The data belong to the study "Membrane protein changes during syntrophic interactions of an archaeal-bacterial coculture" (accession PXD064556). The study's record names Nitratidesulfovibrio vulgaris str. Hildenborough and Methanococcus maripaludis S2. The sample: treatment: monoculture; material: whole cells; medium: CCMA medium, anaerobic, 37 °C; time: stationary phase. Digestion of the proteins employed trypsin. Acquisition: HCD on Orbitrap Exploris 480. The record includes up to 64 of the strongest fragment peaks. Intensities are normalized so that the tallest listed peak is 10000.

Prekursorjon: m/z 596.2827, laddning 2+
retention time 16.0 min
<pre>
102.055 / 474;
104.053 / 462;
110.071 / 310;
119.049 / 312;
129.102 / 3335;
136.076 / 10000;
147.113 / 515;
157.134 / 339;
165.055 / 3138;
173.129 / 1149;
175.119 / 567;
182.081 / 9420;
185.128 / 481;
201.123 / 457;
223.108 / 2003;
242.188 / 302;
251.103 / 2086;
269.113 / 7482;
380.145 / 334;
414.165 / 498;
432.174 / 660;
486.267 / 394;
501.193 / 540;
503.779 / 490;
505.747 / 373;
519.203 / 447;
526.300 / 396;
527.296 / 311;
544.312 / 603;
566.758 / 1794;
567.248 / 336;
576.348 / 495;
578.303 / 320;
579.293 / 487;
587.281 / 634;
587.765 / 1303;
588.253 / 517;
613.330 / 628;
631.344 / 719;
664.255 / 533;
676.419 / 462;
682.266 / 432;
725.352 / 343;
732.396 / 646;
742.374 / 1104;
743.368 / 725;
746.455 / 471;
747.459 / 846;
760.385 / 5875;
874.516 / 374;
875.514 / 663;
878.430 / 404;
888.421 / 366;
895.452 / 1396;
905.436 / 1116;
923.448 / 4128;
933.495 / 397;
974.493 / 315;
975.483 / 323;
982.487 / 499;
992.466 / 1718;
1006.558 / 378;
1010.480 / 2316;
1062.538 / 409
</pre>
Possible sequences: {"KLSNTSEYSY": "99%"}
Molecular formula: C52H78N12O20; Calculated monoisotopic mass: 1190.5455 Da; Explained intensity: 69%; Backbone bonds with an ion: 6 of 9; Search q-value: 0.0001; Protein: Diadenylate cyclase (dacZ, Q6LX73); Location: 303-312; Organism: Methanococcus maripaludis; Precursor neutral mass: 1190.551 Da
Identified fragments: imm Y at 136.076 | y1+ at 182.081 | y2+ at 269.113 | b7+ at 760.385 | b8+ at 923.448 | b9+ at 1010.480 | y2-H2O+ at 251.103 | b9-H2O+ at 992.466 | a8+ at 895.452 | prec-NH3++ at 587.765 | internal-LS-CO at 173.129 | b8-H2O+ at 905.436 | b7-H2O+ at 742.374 | b7-NH3+ at 743.368 | b6+ at 631.344 | y3+ at 432.174 | prec-H2O++ at 587.281 | b6-H2O+ at 613.330 | b5+ at 544.312 | a9+ at 982.487 | y3-H2O+ at 414.165 | imm E at 102.055 | internal-LS at 201.123 | b5-H2O+ at 526.300 | b9++ at 505.747 | internal-SEY at 380.145 | b2+ at 242.188